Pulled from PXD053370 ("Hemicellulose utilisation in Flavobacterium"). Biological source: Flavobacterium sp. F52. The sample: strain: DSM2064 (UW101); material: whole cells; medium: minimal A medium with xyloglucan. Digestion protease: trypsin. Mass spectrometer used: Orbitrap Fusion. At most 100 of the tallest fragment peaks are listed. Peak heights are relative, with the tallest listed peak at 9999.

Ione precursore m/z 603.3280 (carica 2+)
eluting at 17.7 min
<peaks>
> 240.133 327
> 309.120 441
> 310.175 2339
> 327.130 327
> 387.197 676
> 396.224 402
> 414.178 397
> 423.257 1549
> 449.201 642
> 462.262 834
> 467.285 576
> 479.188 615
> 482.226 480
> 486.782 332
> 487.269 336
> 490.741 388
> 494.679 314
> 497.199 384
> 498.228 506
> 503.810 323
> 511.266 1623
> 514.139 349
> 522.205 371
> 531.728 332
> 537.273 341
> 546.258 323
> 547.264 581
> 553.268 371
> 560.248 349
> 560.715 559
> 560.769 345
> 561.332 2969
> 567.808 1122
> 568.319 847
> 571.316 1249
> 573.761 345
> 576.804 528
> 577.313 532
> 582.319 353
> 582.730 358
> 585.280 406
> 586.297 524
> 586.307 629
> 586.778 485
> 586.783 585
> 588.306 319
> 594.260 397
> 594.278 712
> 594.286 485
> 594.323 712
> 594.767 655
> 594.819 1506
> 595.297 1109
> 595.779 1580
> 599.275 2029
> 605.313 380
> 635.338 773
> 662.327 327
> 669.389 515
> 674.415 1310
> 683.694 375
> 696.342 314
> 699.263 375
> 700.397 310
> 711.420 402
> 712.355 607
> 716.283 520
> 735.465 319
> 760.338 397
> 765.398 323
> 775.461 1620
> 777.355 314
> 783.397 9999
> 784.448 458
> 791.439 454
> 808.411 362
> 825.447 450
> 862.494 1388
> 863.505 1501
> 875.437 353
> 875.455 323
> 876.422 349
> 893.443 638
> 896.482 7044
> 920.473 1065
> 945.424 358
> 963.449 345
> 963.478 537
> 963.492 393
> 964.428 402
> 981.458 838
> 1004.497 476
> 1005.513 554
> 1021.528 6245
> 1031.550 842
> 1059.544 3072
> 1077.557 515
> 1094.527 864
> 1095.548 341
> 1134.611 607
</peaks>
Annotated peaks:
| m/z | ion |
|---|---|
| 310.175 | y(2) |
| 387.197 | internal TER |
| 396.224 | y(6)^2+ |
| 423.257 | y(3) |
| 498.228 | internal ERPD |
| 511.266 | y(8)^2+ |
| 567.808 | y(9)^2+ |
| 571.316 | b(5) |
| 594.323 | parent-H2O^2+ |
| 594.819 | parent-NH3^2+ |
| 635.338 | y(5) |
| 783.397 | b(7) |
| 791.439 | y(6) |
| 896.482 | b(8) |
| 920.473 | y(7) |
| 1004.497 | y(8)-NH3 |
| 1021.528 | y(8) |
| 1031.550 | a(9) |
| 1059.544 | b(9) |
| 1134.611 | y(9) |
Sequence: AITERPDLYK
Confidence in the match: 0.99
Modifications: none | Calculated mass: 1204.6452 Da | Matched intensity: 48% | Bond coverage: 8 of 9 | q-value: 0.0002 | Order not shown by the fragments: P6-D7